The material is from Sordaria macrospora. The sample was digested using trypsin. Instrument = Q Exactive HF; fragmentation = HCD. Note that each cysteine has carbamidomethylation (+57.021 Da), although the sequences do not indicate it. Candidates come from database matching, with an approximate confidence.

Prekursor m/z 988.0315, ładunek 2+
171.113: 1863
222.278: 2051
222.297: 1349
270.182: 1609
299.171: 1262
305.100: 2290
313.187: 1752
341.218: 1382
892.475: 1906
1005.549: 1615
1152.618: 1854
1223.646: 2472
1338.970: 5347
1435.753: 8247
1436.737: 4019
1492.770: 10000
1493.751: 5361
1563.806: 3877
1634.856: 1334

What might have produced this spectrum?
- GLVAAAGPDAFIISTTESVR	99%

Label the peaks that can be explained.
[(171.11, "b2"), (270.18, "b3"), (313.19, "int VAAA"), (341.22, "b4"), (892.48, "y8"), (1005.55, "y9"), (1152.62, "y10"), (1223.65, "y11"), (1435.75, "y13"), (1492.77, "y14"), (1563.81, "y15"), (1634.86, "y16")]